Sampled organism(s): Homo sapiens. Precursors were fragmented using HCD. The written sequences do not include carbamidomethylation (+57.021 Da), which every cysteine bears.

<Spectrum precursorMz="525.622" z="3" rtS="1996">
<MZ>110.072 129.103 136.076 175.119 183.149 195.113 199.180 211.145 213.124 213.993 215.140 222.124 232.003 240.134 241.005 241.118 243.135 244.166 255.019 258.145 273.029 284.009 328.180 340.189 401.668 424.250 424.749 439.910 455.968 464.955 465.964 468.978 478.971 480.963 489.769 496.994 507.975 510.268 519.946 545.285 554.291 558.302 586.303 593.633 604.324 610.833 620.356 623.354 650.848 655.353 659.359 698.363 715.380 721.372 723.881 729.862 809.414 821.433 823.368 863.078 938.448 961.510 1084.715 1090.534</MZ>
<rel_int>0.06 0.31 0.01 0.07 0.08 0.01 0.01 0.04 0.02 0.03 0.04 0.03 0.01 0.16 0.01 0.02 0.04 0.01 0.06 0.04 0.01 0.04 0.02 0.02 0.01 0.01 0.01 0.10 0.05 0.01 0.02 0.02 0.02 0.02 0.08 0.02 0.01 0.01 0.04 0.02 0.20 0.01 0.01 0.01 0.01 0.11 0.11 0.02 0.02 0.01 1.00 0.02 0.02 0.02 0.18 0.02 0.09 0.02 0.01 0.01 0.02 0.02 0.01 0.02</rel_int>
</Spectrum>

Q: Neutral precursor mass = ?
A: The value is 1573.844 Da, the product of (m/z − 1.00728) and 3.

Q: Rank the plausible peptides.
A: KEPLEMARPPGPPR
Certainty: 0.99
Other contenders: -

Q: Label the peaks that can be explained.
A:
y1+ +R 175.119
y6+ 620.356
y8++ +AR 424.250
y9++ +M 489.769
y10++ +E 554.291
y11++ +L 610.833
y12++ +P 659.359
y12+++ 439.910
y13++ +E 723.881
b2+ +KE 258.145
y9-NH3+ 961.510
y10-H2O++ 545.285
y12-NH3++ 650.848
b2-H2O+ 240.134
b2-NH3+ 241.118
precursor-NH3+++ 519.946
PL-CO internal 183.149
PP internal 195.113
PL internal 211.145
LE-CO internal 215.140
LE internal 243.135
EPL internal 340.189
PLEMAR internal 698.363